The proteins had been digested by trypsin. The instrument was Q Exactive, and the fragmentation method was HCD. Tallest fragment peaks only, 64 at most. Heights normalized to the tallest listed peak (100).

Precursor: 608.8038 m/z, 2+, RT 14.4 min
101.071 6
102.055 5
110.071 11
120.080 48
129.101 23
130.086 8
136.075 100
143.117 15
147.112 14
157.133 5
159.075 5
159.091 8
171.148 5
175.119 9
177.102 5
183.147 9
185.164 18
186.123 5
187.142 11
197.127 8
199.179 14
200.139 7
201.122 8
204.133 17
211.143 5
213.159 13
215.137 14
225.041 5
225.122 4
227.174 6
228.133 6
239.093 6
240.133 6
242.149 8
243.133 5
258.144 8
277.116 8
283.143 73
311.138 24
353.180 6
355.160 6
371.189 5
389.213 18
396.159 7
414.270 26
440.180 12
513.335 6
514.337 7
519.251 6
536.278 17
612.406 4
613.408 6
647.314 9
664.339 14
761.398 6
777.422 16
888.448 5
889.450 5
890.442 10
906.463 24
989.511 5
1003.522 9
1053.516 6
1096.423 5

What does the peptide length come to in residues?
Residue count: 9.

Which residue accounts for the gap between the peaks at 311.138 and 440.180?
Spacing 129.042 -> glutamate (E), residue mass 129.043.

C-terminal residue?
Lysine (K)

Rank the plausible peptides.
YFEIQFNQK
Est. probability: 0.99
Other contenders: none

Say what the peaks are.
101.071 (Q immonium), 102.055 (E immonium), 120.080 (F immonium), 129.101 (y1-H2O), 130.086 (y1-NH3), 136.075 (Y immonium), 147.112 (y1), 215.137 (int EI-CO), 225.122 (int EI-H2O), 242.149 (int IQ), 243.133 (int EI), 258.144 (y2-NH3), 277.116 (int FE), 283.143 (a2), 311.138 (b2), 353.180 (int EIQ-H2O), 371.189 (int EIQ), 389.213 (y3), 440.180 (b3), 519.251 (y4-NH3), 536.278 (y4), 647.314 (y5-NH3), 664.339 (y5), 777.422 (y6), 888.448 (y7-H2O), 889.450 (y7-H2O iso1), 906.463 (y7)

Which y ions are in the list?
y1, y3, y4, y5, y6 and y7.